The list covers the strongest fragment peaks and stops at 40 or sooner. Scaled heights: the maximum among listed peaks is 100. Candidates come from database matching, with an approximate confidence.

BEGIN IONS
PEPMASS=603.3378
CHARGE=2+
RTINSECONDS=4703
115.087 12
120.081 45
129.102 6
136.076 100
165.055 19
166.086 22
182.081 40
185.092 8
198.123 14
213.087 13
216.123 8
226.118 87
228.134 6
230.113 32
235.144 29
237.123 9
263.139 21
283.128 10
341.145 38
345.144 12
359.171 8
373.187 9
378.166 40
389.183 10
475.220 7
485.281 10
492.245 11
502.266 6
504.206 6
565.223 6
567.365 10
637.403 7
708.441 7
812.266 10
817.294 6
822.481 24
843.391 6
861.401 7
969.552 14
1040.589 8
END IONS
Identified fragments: 166.086 y1 | 237.123 y2 | 637.403 b6 | 708.441 b7 | 822.481 b8 | 969.552 b9 | 485.281 b9(2+) | 1040.589 b10 | 120.081 imm(F)
Plausible peptides:
1) KIAPNLANFAF, 0.99
Modifications: none | Elemental formula: C58H88N14O14 | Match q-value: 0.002 | From protein: Alpha-1-antiproteinase (SERPINA1, P34955) | Organism: Bos taurus | Order not fixed by the main ion series: K1-L6

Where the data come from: Sample: Homo sapiens. Sample conditions: extract: HLA-I bound peptides (immunoprecipitation). The analysis was done without digesting the sample with a protease. MS2 spectra: HCD, acquired on Orbitrap Fusion Lumos.